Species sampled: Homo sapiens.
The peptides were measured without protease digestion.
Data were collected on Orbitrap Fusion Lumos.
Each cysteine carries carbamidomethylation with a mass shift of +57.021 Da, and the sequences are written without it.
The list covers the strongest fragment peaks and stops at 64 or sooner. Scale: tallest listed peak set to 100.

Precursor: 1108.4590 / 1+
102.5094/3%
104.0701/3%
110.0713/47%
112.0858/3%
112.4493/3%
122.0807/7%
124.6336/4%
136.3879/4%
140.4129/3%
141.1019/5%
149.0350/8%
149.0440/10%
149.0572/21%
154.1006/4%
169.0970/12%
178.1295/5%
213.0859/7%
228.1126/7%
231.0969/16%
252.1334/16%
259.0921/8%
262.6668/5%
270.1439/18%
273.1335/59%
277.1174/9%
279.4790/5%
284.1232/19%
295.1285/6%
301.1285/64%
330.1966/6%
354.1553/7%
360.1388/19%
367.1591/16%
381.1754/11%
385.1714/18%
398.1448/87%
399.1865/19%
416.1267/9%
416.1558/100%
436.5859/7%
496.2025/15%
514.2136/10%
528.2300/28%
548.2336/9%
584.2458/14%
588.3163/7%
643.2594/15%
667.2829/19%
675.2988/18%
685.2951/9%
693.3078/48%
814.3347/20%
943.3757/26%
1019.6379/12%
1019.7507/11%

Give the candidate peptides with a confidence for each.
HYDPATEEF (99%)

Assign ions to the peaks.
imm H (110.0713), int(PA-CO) (141.1019), int(PA) (169.0970), int(DP) (213.0859), int(TE) (231.0969), int(PAT-H2O) (252.1334), int(EE) (259.0921), int(PAT) (270.1439), a2 (273.1335), y2-H2O (277.1174), int(DPA) (284.1232), y2 (295.1285), b2 (301.1285), int(TEE) (360.1388), int(DPAT) (385.1714), int(PATE) (399.1865), b3 (416.1558), int(PATEE) (528.2300), b5 (584.2458), b6-H2O (667.2829), y6-H2O (675.2988), b6 (685.2951), y6 (693.3078), b7 (814.3347), b8 (943.3757)